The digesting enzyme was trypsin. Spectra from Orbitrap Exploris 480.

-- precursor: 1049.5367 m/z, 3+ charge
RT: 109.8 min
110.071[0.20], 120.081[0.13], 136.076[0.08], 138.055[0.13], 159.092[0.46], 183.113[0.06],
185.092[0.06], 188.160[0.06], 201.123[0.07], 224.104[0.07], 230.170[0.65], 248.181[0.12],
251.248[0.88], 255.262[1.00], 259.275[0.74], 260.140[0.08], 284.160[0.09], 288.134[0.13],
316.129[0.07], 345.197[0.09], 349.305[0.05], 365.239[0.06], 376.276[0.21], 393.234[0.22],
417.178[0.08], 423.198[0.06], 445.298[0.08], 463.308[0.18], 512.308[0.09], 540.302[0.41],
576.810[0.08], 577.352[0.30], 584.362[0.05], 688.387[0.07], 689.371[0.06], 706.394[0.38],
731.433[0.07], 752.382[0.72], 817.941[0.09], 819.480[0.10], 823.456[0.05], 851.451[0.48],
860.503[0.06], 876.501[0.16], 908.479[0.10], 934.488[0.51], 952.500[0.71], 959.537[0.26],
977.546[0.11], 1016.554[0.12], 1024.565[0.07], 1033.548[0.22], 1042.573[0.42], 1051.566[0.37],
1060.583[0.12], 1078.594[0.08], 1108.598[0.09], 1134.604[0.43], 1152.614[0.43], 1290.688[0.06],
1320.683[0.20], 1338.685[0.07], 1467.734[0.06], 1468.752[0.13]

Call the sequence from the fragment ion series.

Since the precursor at m/z 1049.5367 has charge 3+, its neutral mass is 3145.588 Da.

Beginning at water plus a proton (19.018), read the y ions from the C-terminus:
y1 376.276: +357.258 = K(+229.16)
y2 463.308: +87.032 = S
y3 577.352: +114.044 = N
y4 706.394: +129.042 = E
y5 819.480: +113.086 = L/I
y6 876.501: +57.021 = G
y7 977.546: +101.045 = T
y8 1078.594: +101.048 = T
From: last y ion; to: whole peptide (MH+); difference: 2068.00 = a gap (residues unknown)

In the b series, reading runs from the N-terminus and begins at a proton (1.007):
b1 393.234: +392.227 = Y with the terminal +229.16
b2 540.302: +147.068 = F
b4 752.382: +212.080 = a gap that fits D + P (order open)
b5 851.451: +99.069 = V
b6 952.500: +101.049 = T
b7 1051.566: +99.066 = V
b8 1152.614: +101.048 = T
b9 1338.685: +186.071 = W
b10 1467.734: +129.049 = E

Given the precursor mass, the b ion at 1467.734 and the y ion at 1078.594 break bonds that are 601.27 apart: a gap (residues unknown)

Putting the steps together: [TMT6plex]-YF[212.080]VTVTWE[601.27]TTGLENSK[TMT6plex]. This is not a full sequence. Any L could be I.

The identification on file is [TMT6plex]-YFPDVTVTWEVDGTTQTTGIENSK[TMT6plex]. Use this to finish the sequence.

PD weighs 212.080, for the gap of 212.080.
VDGTTQ weighs 601.271, for the gap of 601.27.
Whole peptide: calculated 3145.586 Da, measured 3145.588.

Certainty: 99%
Matched peaks: 376.276 = y1, 463.308 = y2, 577.352 = y3, 706.394 = y4, 819.480 = y5, 876.501 = y6, 977.546 = y7, 1078.594 = y8, 393.234 = b1, 540.302 = b2, 752.382 = b4, 851.451 = b5, 952.500 = b6, 1051.566 = b7, 1152.614 = b8, 1338.685 = b9, 1467.734 = b10, 445.298 = y2-H2O, 688.387 = y4-H2O, 689.371 = y4-NH3, 959.537 = y7-H2O, 1060.583 = y8-H2O, 934.488 = b6-H2O, 1033.548 = b7-H2O, 1134.604 = b8-H2O, 1320.683 = b9-H2O, 365.239 = a1, 512.308 = a2, 823.456 = a5, 183.113 = internal VT-H2O, 201.123 = internal VT, 260.140 = internal TW-CO, 288.134 = internal TW, 316.129 = internal WE, 417.178 = internal TWE, 120.081 = imm(F), 136.076 = imm(Y), 159.092 = imm(W), 230.170 = cleaved tag